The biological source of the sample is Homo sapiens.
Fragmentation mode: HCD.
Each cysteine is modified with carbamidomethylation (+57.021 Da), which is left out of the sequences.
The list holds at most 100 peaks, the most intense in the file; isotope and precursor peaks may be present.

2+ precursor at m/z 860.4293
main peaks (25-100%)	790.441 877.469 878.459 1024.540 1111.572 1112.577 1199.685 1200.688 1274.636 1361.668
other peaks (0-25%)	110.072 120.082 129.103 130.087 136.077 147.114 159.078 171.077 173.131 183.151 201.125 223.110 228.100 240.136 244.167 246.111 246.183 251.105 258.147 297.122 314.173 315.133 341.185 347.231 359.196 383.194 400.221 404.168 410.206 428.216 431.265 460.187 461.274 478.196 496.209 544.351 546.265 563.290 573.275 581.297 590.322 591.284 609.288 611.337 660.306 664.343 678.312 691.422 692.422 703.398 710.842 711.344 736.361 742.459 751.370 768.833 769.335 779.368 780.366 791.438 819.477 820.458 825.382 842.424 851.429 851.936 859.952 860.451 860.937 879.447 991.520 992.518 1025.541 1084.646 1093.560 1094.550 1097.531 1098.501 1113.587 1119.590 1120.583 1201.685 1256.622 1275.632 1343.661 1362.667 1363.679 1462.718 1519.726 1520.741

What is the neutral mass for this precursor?
The value is 1718.844 Da, the product of (m/z − 1.00728) and 2.

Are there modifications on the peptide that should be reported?
Negative.

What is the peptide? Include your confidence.
1. LSGTSYSFSSLENTVK, 0.99

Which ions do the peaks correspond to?
120.082,imm F
129.103,y1-H2O
130.087,y1-NH3
136.077,imm Y
147.114,y1
159.078,internal GT
173.131,a2
201.125,b2
223.110,internal SY-CO
228.100,internal SGT-H2O
240.136,b3-H2O
246.111,internal SGT
246.183,y2
251.105,internal SY
258.147,b3
341.185,b4-H2O
347.231,y3
359.196,b4
428.216,b5-H2O
461.274,y4
581.297,a6
590.322,y5
591.284,b6-H2O
609.288,b6
678.312,b7-H2O
703.398,y6
751.370,y14-H2O++
790.441,y7
791.438,y7 isotope
825.382,b8-H2O
851.429,parent-H2O++
851.936,parent-H2O++ isotope
877.469,y8
1024.540,y9
1025.541,y9 isotope
1093.560,y10-H2O
1094.550,y10-NH3
1111.572,y10
1112.577,y10 isotope
1113.587,y10 2nd isotope
1256.622,y11-H2O
1274.636,y11
1275.632,y11 isotope
1343.661,y12-H2O
1361.668,y12
1362.667,y12 isotope
1363.679,y12 2nd isotope
1462.718,y13
1519.726,y14
1520.741,y14 isotope

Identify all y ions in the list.
y1, y2, y3, y4, y5, y6, y7, y8, y9, y10, y11, y12, y13 and y14.

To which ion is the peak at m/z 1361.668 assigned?
That peak, m/z 1361.668, is y12: the last 12 residues (SYSFSSLENTVK), charge 1+.